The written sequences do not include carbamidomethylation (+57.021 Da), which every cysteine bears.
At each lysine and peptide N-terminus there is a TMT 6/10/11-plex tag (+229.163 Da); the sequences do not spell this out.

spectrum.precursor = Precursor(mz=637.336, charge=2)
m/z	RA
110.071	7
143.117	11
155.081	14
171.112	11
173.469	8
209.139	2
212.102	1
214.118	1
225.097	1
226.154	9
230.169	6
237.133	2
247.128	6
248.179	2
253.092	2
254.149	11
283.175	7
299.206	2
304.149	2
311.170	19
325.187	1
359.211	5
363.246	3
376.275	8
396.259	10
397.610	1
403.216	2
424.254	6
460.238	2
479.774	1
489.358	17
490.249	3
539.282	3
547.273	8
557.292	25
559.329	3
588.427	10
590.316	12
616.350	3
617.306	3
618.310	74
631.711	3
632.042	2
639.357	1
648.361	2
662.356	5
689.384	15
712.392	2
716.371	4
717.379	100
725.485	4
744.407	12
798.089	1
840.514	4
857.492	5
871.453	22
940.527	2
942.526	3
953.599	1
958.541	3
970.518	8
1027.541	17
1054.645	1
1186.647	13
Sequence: EMGAVPGVGLD
Match confidence: 0.99
PTMs: only the fixed ones
Formula: C52[13C]4H93N12[15N]O18S
Matched intensity: 70%
Backbone bonds with an ion: 9 of 10
Peak assignments:
int(AV-CO): 143.117
int(PG): 155.081
int(AV): 171.112
int(GVG): 214.118
cleaved tag: 230.169
y(2): 247.128
int(VPG): 254.149
y(3): 304.149
int(PGVG): 311.170
int(GAVP): 325.187
b(1): 359.211
y(4): 403.216
int(PGVGL): 424.254
y(5): 460.238
b(2): 490.249
y(6)-H2O: 539.282
b(3): 547.273
y(6): 557.292
a(4): 590.316
b(4): 618.310
a(5): 689.384
b(5): 717.379
b(7): 871.453
a(8): 942.526
b(8): 970.518
b(9): 1027.541
Further peaks fit a co-eluting peptide: SEIGQLTLDHVLK (3+, m/z 637.71): y(1) 376.275, y(2) 489.358, b(3) 559.329, y(3) 588.427, b(4) 616.350, y(4) 725.485, b(5) 744.407, y(5) 840.514, b(6) 857.492, y(6) 953.599, b(7) 958.541, y(7) 1054.645, b(9) 1186.647

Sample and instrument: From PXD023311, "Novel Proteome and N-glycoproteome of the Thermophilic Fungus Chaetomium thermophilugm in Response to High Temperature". The sample was sourced from Thermochaetoides thermophila. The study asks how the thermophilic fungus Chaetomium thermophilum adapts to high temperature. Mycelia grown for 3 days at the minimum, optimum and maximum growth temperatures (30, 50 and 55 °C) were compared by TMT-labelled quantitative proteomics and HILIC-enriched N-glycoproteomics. Conditions of this sample: strain: CGMCC 3.17990; material: mycelium; medium: CCM medium; time: 3 days growth; temperature: 30, 50 and 55 °C mixed in one TMT set; fraction: 8. The proteins were cleaved with trypsin. Mass spectrometer Q Exactive Plus, fragmentation HCD.